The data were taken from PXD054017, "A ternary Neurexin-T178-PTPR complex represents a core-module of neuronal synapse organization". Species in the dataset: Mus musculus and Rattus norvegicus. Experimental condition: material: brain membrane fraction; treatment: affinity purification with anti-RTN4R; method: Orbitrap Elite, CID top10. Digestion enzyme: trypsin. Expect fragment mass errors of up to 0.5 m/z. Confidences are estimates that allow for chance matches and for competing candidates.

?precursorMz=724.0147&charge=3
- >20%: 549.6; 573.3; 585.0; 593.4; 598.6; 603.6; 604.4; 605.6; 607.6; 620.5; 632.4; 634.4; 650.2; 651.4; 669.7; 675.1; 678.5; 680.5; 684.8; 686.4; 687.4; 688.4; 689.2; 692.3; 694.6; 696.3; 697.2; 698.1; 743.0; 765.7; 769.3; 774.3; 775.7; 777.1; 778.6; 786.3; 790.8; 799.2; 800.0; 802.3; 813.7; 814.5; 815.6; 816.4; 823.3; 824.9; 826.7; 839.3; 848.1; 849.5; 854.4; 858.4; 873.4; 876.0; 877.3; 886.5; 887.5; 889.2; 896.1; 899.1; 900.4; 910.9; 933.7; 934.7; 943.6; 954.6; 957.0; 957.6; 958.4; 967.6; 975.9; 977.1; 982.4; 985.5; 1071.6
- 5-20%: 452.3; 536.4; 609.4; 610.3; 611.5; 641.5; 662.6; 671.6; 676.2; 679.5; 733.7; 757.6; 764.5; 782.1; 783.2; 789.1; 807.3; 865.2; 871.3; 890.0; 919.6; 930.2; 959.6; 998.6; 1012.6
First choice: TTEQLIEAVNNGDFE(cam)AYAK (45%); or TTEQLIEAVNNGD(cam)FEAYAK (25%)
Observed mass: 2169.022 Da
Peaks accounted for (first sequence): y4 (452.3) | y9++ (536.4) | b5 (573.3) | y10++ (593.4) | b11++ (607.6) | y12++ (678.5) | b6 (686.4) | b6 M+1 (687.4) | y13++ (743.0) | b8 or b16-H2O++ (886.5) | y7 (900.4) | b17++ (977.1) | b9 (985.5) | b18++ (1012.6)